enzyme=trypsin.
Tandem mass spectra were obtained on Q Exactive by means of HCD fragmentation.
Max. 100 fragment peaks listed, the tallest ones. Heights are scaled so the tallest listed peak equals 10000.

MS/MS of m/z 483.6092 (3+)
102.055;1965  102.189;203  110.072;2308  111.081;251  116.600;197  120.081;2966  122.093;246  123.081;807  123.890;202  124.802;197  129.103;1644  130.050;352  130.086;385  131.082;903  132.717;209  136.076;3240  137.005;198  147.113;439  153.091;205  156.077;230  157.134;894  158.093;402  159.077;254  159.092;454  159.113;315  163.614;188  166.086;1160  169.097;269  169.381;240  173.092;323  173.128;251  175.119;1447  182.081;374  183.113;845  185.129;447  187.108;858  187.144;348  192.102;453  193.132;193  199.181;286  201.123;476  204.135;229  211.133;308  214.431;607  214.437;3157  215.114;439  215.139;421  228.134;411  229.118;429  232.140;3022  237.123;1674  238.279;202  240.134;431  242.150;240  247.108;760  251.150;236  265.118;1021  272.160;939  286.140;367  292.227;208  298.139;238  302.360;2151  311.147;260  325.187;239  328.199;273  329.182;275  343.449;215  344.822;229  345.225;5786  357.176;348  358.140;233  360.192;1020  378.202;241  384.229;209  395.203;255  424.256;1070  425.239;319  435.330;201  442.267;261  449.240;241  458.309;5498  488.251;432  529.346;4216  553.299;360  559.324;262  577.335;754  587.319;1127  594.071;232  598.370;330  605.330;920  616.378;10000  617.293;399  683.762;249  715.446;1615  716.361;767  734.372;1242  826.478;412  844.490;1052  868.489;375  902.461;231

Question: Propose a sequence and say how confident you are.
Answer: YTLAGVEVSALLGR
P(correct): 99%

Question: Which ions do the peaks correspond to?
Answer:
y6+ 616.378
y3+ 345.225
y4+ 458.309
y5+ 529.346
Imm-Y 136.076
y2+ 232.140
Imm-E 102.055
a2+ 237.123
y7+ 715.446
y1+ 175.119
b7+ 734.372
b6-H2O+ 587.319
y8+ 844.490
b2+ 265.118
b3-H2O+ 360.192
SAL internal 272.160
b6+ 605.330
SA-CO internal 131.082
LA-CO internal 157.134
VS internal 187.108
b7-H2O+ 716.361
b2-H2O+ 247.108
a6+ 577.335
VE-CO internal 201.123
LA internal 185.129
y2-NH3+ 215.114
b5-H2O+ 488.251
VE internal 229.118
TL internal 215.139
y8-H2O+ 826.478
AGV internal 228.134
y1-NH3+ 158.093
GVE internal 286.140
TL-CO internal 187.144
AGVE internal 357.176
y6-H2O+ 598.370
VS-CO internal 159.113
y3-NH3+ 328.199
VS-H2O internal 169.097
SA internal 159.077
b3+ 378.202
b4+ 449.240
LAG internal 242.150
b9-H2O+ 902.461

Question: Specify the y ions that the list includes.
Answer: y1, y2, y3, y4, y5, y6, y7 and y8.

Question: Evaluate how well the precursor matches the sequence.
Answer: The theoretical m/z is 483.6084, which gives an error of +1.6 ppm.